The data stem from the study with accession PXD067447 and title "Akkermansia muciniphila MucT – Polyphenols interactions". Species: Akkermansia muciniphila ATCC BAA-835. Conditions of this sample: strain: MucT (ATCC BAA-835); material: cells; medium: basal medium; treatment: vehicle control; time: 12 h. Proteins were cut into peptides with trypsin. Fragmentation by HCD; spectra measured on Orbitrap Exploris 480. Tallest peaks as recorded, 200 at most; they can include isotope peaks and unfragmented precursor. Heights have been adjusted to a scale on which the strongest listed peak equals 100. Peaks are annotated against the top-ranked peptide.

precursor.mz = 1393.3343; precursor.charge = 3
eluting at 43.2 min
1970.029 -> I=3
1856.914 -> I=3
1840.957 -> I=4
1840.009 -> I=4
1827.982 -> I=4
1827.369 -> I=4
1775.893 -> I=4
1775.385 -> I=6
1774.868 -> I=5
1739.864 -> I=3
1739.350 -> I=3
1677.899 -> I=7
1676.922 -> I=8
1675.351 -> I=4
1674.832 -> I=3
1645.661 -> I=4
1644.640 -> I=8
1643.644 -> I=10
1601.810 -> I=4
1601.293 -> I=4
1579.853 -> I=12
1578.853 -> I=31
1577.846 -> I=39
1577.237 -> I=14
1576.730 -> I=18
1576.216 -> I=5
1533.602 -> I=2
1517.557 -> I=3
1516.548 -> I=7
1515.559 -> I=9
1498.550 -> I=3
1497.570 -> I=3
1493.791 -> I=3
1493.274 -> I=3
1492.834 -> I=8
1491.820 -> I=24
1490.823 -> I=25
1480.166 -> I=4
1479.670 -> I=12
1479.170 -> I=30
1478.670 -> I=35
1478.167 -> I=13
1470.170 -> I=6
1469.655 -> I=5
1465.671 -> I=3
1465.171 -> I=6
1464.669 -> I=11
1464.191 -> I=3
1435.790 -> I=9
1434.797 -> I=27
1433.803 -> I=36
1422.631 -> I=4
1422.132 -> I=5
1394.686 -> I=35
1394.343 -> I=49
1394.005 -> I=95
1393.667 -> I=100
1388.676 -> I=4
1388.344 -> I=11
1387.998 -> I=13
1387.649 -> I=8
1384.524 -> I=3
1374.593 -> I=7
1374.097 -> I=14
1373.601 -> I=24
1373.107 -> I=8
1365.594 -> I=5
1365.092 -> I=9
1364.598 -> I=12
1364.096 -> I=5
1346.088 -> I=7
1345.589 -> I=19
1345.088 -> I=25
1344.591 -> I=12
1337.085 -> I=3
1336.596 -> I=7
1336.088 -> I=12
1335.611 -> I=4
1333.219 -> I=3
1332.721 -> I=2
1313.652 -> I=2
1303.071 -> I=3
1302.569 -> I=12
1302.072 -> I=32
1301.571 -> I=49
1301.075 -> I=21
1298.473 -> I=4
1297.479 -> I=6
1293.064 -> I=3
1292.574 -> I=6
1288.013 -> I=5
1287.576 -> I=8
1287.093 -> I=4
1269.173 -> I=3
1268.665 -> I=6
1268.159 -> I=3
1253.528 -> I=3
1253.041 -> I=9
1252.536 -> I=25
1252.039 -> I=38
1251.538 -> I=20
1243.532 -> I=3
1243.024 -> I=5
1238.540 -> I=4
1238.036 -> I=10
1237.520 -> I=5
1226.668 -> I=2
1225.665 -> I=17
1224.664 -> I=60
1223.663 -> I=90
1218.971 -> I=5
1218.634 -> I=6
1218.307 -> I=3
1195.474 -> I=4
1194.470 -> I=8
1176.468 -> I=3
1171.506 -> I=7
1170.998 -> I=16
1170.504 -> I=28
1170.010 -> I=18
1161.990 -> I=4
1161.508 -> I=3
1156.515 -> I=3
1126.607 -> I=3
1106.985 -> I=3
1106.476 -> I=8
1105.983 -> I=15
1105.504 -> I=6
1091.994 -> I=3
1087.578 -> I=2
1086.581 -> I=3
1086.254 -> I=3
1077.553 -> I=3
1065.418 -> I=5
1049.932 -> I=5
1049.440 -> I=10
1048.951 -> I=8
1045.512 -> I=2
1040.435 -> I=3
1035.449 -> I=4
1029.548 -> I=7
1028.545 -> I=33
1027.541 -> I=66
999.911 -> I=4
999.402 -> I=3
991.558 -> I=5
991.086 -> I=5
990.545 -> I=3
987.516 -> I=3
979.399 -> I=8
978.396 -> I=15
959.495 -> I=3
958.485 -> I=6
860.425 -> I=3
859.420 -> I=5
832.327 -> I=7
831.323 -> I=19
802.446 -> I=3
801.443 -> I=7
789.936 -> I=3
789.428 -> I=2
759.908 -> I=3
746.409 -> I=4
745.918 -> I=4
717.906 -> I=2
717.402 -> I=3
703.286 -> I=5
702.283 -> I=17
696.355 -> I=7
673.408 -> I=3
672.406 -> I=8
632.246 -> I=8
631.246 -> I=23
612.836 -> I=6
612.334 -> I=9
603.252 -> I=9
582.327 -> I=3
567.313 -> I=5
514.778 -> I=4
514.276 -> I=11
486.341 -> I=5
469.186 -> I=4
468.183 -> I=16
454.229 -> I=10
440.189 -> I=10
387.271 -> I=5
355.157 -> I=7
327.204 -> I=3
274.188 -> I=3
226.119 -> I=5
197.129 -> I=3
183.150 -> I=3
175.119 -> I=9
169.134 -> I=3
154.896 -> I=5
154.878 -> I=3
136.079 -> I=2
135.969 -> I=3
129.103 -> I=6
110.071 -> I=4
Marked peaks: y1 +R = 175.119 | y2 +V = 274.188 | y3 +L = 387.271 | y4 +V = 486.341 | y6 +GE = 672.406 | y7 +E = 801.443 | y9 +PE = 1027.541 | y9²⁺ = 514.276 | y10 +V = 1126.607 | y11 +P = 1223.663 | y11²⁺ = 612.334 | y13 +PI = 1433.803 | y13²⁺ = 717.402 | y14 +G = 1490.823 | y14²⁺ = 745.918 | y15 +S = 1577.846 | y15²⁺ = 789.428 | y16 +V = 1676.922 | y17 +Y = 1840.009 | y23²⁺ = 1268.159 | b4 = 468.183 | b5 +Y = 631.246 | b6 +A = 702.283 | b7 +E = 831.323 | b8 +F = 978.396 | b9 +S = 1065.418 | b10 +E = 1194.470 | b11 +C = 1297.479 | b12 +S = 1384.524 | b13 +M = 1515.559 | b14 +K = 1643.644 | b17²⁺ +PQE = 999.402 | b18²⁺ +V = 1048.951 | b20²⁺ +LE = 1170.010 | b21²⁺ +Y = 1251.538 | b22²⁺ +V = 1301.075 | b23²⁺ +S = 1344.591 | b24²⁺ +G = 1373.107 | b26²⁺ +PI = 1478.167 | b28²⁺ +PV = 1576.216 | b10-H2O = 1176.468 | b13-H2O = 1497.570 | b13-NH3 = 1498.550 | b18-NH3²⁺ = 1040.435 | b20-NH3²⁺ = 1161.508 | b21-NH3²⁺ = 1243.024 | b22-NH3²⁺ = 1292.574 | b23-NH3²⁺ = 1336.088 | b24-H2O²⁺ = 1364.096 | b24-NH3²⁺ = 1364.598 | b26-NH3²⁺ = 1469.655 | a4 = 440.189 | a5 = 603.252 | precursor-NH3³⁺ = 1387.649 | int PV-CO = 169.134 | int PV = 197.129 | int PQ = 226.119 | int PQEV = 454.229 | int PQEVL = 567.313 | int PQEVLE = 696.355 | Imm-H = 110.071 | Imm-Y = 136.079 | b4+i = 469.186 | y9²⁺+i = 514.778 | y11²⁺+i = 612.836 | b5+i = 632.246 | y6+i = 673.408 | b6+i = 703.286 | y13²⁺+i = 717.906 | y15²⁺+i = 789.936 | y7+i = 802.446 | b7+i = 832.327 | b8+i = 979.399 | b17²⁺+i = 999.911 | y9+i = 1028.545 | y9+2i = 1029.548 | b20²⁺+i = 1170.504 | b20²⁺+2i = 1170.998 | b20²⁺+3i = 1171.506 | b10+i = 1195.474 | y11+i = 1224.664 | y11+2i = 1225.665 | y11+3i = 1226.668 | b21-NH3²⁺+i = 1243.532 | b21²⁺+i = 1252.039 | b21²⁺+2i = 1252.536 | b21²⁺+3i = 1253.041 | y23²⁺+i = 1268.665 | y23²⁺+2i = 1269.173 | b11+i = 1298.473 | b22²⁺+i = 1301.571 | b22²⁺+2i = 1302.072 | b22²⁺+3i = 1302.569 | b23-NH3²⁺+i = 1336.596 | b23²⁺+i = 1345.088 | b23²⁺+2i = 1345.589 | b23²⁺+3i = 1346.088 | b24-NH3²⁺+i = 1365.092 | b24-NH3²⁺+2i = 1365.594 | b24²⁺+i = 1373.601 | b24²⁺+2i = 1374.097 | b24²⁺+3i = 1374.593 | y13+i = 1434.797 | y13+2i = 1435.790 | b26²⁺+i = 1478.670 | b26²⁺+2i = 1479.170 | b26²⁺+3i = 1479.670 | y14+i = 1491.820 | y14+2i = 1492.834 | y15+i = 1578.853 | y15+2i = 1579.853 | b14+i = 1644.640
Suggested sequence: SENHYAEFSECSMKPQEVLEYVSGPIPVPEEGEVLVR (very high, 99%)
Modified residues: none | Calculated mass: 4176.9660 Da | Error: +3.6 ppm | Species: Akkermansia muciniphila | Observed mass: 4176.981 Da | Order not fixed by the main ion series: S1-H4, P15-E17, L19-E20, P25-I26, P29-E30, G32-E33